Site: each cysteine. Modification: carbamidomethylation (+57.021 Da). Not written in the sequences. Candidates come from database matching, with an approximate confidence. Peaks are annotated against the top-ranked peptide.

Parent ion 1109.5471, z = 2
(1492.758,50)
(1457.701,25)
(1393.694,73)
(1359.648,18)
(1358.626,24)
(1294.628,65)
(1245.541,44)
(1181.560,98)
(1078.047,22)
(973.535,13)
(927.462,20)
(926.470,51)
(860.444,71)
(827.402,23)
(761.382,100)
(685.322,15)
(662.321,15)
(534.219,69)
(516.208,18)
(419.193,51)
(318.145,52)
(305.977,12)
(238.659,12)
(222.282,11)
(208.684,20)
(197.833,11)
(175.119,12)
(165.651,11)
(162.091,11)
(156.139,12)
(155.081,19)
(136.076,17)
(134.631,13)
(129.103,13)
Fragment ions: 175.119 is y1; 685.322 is y5; 827.402 is y7; 926.470 is y8; 1245.541 is y11; 1358.626 is y12; 1457.701 is y13; 155.081 is b2; 318.145 is b3; 419.193 is b4; 534.219 is b5; 662.321 is b6; 761.382 is b7; 860.444 is b8; 973.535 is b9; 1181.560 is y11-CH4SO; 516.208 is b5-H2O; 136.076 is immonium Y
ID: (+26)-AGYTDKVVIGM(ox)DVAASEFFR
P(correct): 90%
Also possible: none
Modified residues: an acetaldehyde adduct on the N-terminus and oxidation on M11; Calculated monoisotopic mass: 2217.0776 Da; Precursor error: +0.9 ppm; Explained intensity: 66%; Bonds covered: 12 of 19; Source protein: Alpha-enolase (ENO1, P06733); Observed mass: 2217.080 Da; Residues whose order the peaks leave open: A1-G2, G10-D12, S16-F19

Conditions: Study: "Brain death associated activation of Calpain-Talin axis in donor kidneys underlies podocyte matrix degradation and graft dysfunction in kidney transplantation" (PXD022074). The sample is from Homo sapiens. Sample details: run type: fraction series; material: kidney cortex biopsy, pooled; fraction: gel slice 14. Enzyme used for proteolysis: trypsin. Recorded on Q Exactive HF.